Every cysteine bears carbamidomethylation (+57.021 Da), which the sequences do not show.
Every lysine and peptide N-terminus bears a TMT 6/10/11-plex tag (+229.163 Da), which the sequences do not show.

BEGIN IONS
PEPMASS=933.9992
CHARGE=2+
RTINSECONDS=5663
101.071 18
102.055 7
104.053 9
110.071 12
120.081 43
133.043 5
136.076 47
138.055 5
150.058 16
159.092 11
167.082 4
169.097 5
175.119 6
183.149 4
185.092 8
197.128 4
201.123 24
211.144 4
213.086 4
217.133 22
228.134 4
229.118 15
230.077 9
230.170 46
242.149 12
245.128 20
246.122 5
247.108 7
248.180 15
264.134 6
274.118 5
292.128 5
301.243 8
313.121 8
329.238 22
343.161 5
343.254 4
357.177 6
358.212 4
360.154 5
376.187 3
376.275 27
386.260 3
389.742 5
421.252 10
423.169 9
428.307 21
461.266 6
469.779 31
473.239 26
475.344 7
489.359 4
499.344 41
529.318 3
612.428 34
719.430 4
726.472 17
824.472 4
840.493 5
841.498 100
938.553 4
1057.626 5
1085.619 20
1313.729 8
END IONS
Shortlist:
* VVAINDPFIDLQYM, 0.99
Theoretical neutral mass: 1865.9800 Da
Mass error: +2.1 ppm
Intensity explained: 76%
Backbone bonds with an ion: 11 of 13
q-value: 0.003
Observed mass: 1865.984 Da
Order taken from the database: I9-D10, L11-Q12
Peak identities:
ion	m/z
imm Q	101.071
imm M	104.053
imm F	120.081
imm Y	136.076
y1	150.058
int. DP-CO	185.092
int. ID-CO	201.123
int. DP	213.086
int. PF-CO	217.133
int. IN	228.134
int. ID	229.118
int. ND	230.077
tag ion	230.170
int. LQ	242.149
int. PF	245.128
int. QY-CO	264.134
int. QY	292.128
a1	301.243
y2	313.121
b1	329.238
int. IND	343.161
int. DLQ	357.177
int. PFI	358.212
int. DPF	360.154
int. FID	376.187
y3-H2O	423.169
b2	428.307
int. DPFI	473.239
b3	499.344
b4	612.428
b5	726.472
b6-NH3	824.472
b6	841.498
b7	938.553
a8	1057.626
b8	1085.619
b10	1313.729

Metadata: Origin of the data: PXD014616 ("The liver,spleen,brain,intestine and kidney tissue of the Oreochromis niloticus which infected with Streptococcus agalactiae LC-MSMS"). The sample under study is from Oreochromis niloticus niloticus. Sample details: fraction: 10. Protease: trypsin. Spectra were acquired by HCD fragmentation; the instrument was Q Exactive.